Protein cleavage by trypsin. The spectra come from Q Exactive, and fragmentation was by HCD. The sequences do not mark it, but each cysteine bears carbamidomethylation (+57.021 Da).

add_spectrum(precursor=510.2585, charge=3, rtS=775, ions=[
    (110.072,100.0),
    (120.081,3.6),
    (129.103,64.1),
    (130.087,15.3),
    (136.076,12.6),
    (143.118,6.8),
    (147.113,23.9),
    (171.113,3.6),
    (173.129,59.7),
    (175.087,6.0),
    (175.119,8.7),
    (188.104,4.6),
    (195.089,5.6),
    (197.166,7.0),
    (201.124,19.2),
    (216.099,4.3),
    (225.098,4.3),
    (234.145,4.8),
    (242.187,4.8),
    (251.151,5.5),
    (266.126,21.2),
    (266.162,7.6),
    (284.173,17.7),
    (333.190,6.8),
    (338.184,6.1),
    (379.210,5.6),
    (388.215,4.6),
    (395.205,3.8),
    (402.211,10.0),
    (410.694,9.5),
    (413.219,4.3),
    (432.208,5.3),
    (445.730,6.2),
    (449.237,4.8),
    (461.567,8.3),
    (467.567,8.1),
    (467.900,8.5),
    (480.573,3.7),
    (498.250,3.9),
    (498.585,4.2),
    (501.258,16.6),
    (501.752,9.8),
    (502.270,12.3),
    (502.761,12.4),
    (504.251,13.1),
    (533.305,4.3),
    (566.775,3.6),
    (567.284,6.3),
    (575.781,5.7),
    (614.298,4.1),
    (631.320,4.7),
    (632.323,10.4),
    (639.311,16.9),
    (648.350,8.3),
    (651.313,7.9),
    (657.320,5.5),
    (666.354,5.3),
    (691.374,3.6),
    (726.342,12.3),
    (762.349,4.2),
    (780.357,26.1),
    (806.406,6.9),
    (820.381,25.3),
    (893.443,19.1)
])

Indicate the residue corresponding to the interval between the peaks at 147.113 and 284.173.
The residue mass of histidine (H) is 137.059, which matches the gap of 137.060.

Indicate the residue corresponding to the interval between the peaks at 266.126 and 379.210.
gap=113.084; residue=leucine or isoleucine (L/I); residue mass=113.084

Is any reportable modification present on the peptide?
No, none.

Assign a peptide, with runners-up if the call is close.
AGHLTSVHSPEEHK, probability 99%

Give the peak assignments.
y1 147.113 | y2 284.173 | y3 413.219 | y5 639.311 | y6 726.342 | y7++ 432.208 | y10++ 575.781 | y11++ 632.323 | y12+++ 467.567 | b3 266.126 | b4 379.210 | b6 567.284 | b7 666.354 | b8++ 402.211 | b9++ 445.730 | y1-H2O 129.103 | y1-NH3 130.087 | y2-H2O 266.162 | y3-H2O 395.205 | y10-H2O++ 566.775 | b7-H2O 648.350 | b12-H2O++ 614.298 | p-H2O+++ 504.251 | imm(H) 110.072 | y12+++ M+1 467.900